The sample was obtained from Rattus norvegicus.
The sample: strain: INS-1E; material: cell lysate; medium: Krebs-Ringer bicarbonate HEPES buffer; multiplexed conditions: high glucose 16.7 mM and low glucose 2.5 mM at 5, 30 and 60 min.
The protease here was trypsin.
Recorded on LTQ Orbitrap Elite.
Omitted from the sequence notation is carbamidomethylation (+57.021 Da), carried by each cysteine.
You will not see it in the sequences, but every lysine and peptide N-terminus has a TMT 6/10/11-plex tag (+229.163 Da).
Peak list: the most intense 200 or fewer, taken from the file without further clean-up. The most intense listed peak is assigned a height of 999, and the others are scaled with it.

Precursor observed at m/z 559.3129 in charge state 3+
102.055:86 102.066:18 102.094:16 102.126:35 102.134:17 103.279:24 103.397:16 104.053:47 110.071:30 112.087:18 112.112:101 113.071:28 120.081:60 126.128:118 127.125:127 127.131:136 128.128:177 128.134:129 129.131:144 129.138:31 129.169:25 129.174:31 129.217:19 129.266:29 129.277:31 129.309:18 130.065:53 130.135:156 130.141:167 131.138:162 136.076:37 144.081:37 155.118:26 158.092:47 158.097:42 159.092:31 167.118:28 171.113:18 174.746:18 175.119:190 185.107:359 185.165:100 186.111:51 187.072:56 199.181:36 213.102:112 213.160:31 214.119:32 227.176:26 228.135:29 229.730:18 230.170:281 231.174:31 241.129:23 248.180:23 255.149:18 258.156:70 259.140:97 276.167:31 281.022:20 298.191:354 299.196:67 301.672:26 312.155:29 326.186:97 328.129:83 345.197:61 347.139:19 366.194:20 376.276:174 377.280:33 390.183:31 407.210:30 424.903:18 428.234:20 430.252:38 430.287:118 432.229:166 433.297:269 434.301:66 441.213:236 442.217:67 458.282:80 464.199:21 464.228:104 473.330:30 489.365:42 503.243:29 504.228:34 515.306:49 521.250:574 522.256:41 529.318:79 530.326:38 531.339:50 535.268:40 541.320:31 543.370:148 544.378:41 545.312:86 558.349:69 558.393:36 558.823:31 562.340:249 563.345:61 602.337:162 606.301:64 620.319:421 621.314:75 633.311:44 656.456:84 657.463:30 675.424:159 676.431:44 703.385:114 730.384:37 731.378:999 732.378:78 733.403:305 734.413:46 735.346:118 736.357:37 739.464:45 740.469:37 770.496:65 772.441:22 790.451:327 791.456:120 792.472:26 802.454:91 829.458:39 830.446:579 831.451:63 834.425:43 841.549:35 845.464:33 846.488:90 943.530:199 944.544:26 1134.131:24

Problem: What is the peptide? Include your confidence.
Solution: SDIGEVILVGGMTR
Estimated confidence: 99%

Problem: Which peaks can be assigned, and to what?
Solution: 102.06: E immonium | 104.05: M immonium | 112.09: R-NH3 immonium | 126.13: reporter ion | 127.13: reporter ion | 127.13: reporter ion | 128.13: reporter ion | 128.13: reporter ion | 129.13: reporter ion | 129.14: reporter ion | 130.14: reporter ion | 130.14: reporter ion | 131.14: reporter ion | 158.09: y1-NH3 | 171.11: internal IG | 175.12: y1 | 185.17: internal VI-CO | 187.07: internal GE | 199.18: internal IL-CO | 213.16: internal VI | 214.12: internal VGG | 227.18: internal IL | 230.17: tag ion | 231.17: tag ion isotope | 258.16: y2-H2O | 259.14: y2-NH3 | 276.17: y2 | 347.14: internal GGMT | 390.18: y3-NH3 | 407.21: y3 | 432.23: b2 | 464.23: y4 | 503.24: y5-H2O | 504.23: y5-NH3 | 521.25: y5 | 522.26: y5 isotope | 545.31: b3 | 602.34: b4 | 620.32: y6 | 703.39: a5 | 731.38: b5 | 732.38: b5 isotope | 733.40: y7 | 734.41: y7 isotope | 802.45: a6 | 829.46: y8-NH3 | 830.45: b6 | 831.45: b6 isotope | 846.49: y8 | 943.53: b7

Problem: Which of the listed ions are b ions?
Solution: b2, b3, b4, b5, b6 and b7.

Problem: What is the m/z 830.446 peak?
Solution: That peak, m/z 830.446, is b6: the first 6 residues (SDIGEV), charge 1+.

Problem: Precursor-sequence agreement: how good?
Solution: The mass error is -0.5 ppm, as the calculated m/z is 559.3132.